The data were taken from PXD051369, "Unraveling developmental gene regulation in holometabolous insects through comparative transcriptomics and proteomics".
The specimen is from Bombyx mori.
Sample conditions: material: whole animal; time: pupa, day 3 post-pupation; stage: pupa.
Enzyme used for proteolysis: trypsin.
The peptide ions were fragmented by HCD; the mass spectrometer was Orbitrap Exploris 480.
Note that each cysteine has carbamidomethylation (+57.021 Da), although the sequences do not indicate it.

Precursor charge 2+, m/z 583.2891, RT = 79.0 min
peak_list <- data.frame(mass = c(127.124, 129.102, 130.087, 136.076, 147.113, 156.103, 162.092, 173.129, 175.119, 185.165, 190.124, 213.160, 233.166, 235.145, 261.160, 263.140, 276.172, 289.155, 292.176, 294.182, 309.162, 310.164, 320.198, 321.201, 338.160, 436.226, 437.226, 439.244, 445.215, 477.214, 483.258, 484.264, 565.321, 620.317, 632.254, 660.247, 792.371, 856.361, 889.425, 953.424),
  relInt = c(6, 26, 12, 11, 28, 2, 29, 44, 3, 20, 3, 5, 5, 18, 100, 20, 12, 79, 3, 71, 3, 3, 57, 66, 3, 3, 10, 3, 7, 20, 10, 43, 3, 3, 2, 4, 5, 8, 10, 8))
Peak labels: 147.113 y1 | 294.182 y2 | 856.361 y7 | 953.424 y8 | 477.214 y8(2+) | 213.160 b2 | 129.102 y1-H2O | 130.087 y1-NH3 | 276.172 y2-H2O | 620.317 y5-CH4SO | 792.371 y7-CH4SO | 889.425 y8-CH4SO | 445.215 y8-CH4SO(2+) | 185.165 a2 | 660.247 internal-PGDM(+15.99)GW
Sequences that fit:
1. IVPGDM(+15.99)GWFK, probability 0.90
PTMs: oxidation on M6
Chemical formula: C55H80N12O14S
Monoisotopic mass: 1164.5638 Da
Explained intensity: 31%
Bonds covered: 4 of 9
Residues the ladder does not order: I1-V2, G4-W8